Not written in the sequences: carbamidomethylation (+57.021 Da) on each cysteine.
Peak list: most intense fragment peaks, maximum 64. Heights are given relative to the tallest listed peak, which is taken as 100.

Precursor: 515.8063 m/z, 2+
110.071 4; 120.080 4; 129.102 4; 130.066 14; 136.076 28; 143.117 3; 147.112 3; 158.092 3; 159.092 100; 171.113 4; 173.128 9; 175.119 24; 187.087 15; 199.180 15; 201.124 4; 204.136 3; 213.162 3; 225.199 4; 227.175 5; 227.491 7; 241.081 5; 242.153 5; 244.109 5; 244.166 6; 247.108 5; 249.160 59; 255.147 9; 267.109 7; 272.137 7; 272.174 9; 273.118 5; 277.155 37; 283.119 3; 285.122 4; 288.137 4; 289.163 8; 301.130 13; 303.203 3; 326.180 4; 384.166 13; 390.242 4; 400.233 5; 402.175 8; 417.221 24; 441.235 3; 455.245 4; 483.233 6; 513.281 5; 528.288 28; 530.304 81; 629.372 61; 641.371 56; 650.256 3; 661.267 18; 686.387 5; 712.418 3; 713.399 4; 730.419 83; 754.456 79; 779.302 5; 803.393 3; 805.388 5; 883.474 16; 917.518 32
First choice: IYIIQQPR
Probability correct: 99%
Chemical formula: C48H79N13O12
Calculated monoisotopic mass: 1029.5971 Da
Precursor error: +0.9 ppm
Intensity explained: 37%
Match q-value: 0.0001
Protein's organism: Bos taurus
Observed mass: 1029.598 Da
Stretches of unproven order: none
Fragment assignments: 175.12: y1 | 272.17: y2 | 400.23: y3 | 528.29: y4 | 641.37: y5 | 754.46: y6 | 917.52: y7 | 277.16: b2 | 390.24: b3 | 158.09: y1-NH3 | 255.15: y2-NH3 | 249.16: a2 | 136.08: Imm-Y

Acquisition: The sample was obtained from Bos taurus. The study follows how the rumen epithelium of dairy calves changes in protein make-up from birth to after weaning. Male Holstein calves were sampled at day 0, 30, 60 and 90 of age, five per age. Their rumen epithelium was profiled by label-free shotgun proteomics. Conditions of this sample: strain: Holstein; material: rumen epithelium. The protease used was trypsin. Measured on Q Exactive HF (HCD).